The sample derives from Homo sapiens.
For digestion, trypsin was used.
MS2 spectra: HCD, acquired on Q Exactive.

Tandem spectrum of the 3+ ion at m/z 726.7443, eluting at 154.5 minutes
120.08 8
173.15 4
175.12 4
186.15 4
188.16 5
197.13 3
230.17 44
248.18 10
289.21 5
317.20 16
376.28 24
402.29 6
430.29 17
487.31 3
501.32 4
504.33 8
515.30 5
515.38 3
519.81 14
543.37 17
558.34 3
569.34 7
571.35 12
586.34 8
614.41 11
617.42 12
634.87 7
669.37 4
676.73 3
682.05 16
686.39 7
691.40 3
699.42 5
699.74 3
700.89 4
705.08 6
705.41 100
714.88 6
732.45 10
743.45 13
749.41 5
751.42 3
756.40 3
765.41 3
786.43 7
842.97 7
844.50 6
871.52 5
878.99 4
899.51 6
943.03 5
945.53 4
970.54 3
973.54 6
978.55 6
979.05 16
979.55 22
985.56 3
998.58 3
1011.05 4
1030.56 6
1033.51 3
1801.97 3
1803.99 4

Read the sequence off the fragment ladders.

Converting the precursor at m/z 726.7443 (3+) to neutral mass gives 2177.211 Da.

Reading from the C-terminal end, the y series starts at water plus a proton (19.018):
y1 376.28: +357.26 = K(+229.16)
y2 504.33: +128.05 = Q
y3 617.42: +113.09 = L/I
y4 732.45: +115.03 = D
Taking the last y ion from MH+ leaves 1445.77 = residues left unassigned

b series, read from the N-terminus, starting from a proton (1.007):
b1 317.20: +316.19 = S with the terminal +229.16
b2 430.29: +113.09 = L/I
b3 543.37: +113.08 = L/I
b4 614.41: +71.04 = A
b5 743.45: +129.04 = E
b6 844.50: +101.05 = T
b7 973.54: +129.04 = E
b8 1030.56: +57.02 = G

Across the two ladders, b 1030.56 to the complement of y 732.45: 416.22 = residues left unassigned

Together the steps give [+229.1629]-SLLAETEG[416.22]DLQK[+229.1629], with each open stretch written as its mass. Any L could be I.

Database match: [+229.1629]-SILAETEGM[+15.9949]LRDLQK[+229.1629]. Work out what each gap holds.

416.22 = M[+15.9949]LR (calculated 416.221)
The whole peptide comes to 2177.213 Da, against 2177.211 measured.

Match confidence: 99%
Marked peaks: y_1 at 376.28; y_2 at 504.33; y_3 at 617.42; y_4 at 732.45; y_6^2 at 501.32; b_1 at 317.20; b_2 at 430.29; b_3 at 543.37; b_4 at 614.41; b_5 at 743.45; b_6 at 844.50; b_7 at 973.54; b_8 at 1030.56; y_2-NH3 at 487.31; y_5-NH3 at 871.52; a_1 at 289.21; a_2 at 402.29; a_3 at 515.38; precursor-CH4SO^3 at 705.41; cleaved tag at 230.17